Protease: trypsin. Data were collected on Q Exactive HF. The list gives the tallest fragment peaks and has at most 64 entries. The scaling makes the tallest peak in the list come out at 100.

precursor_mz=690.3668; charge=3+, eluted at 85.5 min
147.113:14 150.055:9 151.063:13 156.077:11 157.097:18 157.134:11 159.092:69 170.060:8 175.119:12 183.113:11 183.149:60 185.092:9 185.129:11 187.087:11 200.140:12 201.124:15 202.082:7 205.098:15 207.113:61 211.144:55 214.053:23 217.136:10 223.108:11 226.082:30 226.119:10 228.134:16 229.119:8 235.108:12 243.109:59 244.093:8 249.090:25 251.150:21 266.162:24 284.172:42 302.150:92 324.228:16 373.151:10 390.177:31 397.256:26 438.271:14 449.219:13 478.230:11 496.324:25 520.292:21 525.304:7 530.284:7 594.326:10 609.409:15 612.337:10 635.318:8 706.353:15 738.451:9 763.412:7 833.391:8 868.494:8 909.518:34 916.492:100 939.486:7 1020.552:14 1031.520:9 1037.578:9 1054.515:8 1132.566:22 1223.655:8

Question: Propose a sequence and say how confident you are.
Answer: AYPLLNSSWQGNEIVLHK, 99%

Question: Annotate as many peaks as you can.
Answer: 147.113 y1, 159.092 immonium W, 207.113 a2, 235.108 b2, 266.162 y2-H2O, 284.172 y2, 324.228 int PLL, 397.256 y3, 438.271 int PLLN, 496.324 y4, 525.304 int PLLNS, 609.409 y5, 612.337 y10++, 738.451 y6, 909.518 y8, 1020.552 y9-NH3, 1037.578 y9, 1223.655 y10
Probably co-isolated: TM(+15.99)TDPIADMLTR, charge 2, m/z 690.83; its peaks: 175.119 y1, 249.090 b2, 520.292 y4, 635.318 y5, 706.353 y6, 916.492 y8, 1031.520 y9, 1132.566 y10